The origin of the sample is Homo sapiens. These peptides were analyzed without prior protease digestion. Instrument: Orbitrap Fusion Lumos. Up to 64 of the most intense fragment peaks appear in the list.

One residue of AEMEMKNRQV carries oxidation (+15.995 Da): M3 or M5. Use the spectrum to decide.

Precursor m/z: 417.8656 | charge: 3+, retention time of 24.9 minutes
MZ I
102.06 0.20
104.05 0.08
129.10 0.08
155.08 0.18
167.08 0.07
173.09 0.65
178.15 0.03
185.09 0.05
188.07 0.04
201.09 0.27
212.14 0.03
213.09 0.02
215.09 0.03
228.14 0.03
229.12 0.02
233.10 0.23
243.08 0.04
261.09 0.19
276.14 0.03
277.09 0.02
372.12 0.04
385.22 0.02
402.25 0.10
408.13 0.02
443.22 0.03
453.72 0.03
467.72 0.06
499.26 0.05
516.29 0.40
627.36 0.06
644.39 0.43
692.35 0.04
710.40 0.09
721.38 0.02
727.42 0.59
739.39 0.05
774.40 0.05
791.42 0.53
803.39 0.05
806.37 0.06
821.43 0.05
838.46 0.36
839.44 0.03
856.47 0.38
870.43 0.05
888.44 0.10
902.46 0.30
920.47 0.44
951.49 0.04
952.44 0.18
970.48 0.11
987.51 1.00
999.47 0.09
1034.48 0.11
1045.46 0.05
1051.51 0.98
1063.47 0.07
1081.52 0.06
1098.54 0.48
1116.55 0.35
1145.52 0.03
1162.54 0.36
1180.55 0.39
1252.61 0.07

It is M5, and not M3, that fits y6 at 791.42 and y7 at 920.47. Site = M5; peptide = AEMEM(ox)KNRQV.

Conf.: 99%
What each peak is: 102.06: immonium E | 104.05: immonium M | 173.09: a2 | 201.09: b2 | 228.14: y2-H2O | 229.12: y2-NH3 | 233.10: int(EM-CO) | 243.08: int(EM-H2O) | 261.09: int(EM) | 276.14: int(M(ox)K) | 277.09: int(EM(ox)) | 385.22: y3-NH3 | 402.25: y3 | 408.13: int(MEM(ox)) | 499.26: y4-NH3 | 516.29: y4 | 627.36: y5-NH3 | 644.39: y5 | 727.42: y6-CH4SO | 774.40: y6-NH3 | 791.42: y6 | 856.47: y7-CH4SO | 902.46: y7-H2O | 920.47: y7 | 987.51: y8-CH4SO | 1034.48: y8-NH3 | 1051.51: y8 | 1116.55: y9-CH4SO | 1162.54: y9-H2O | 1180.55: y9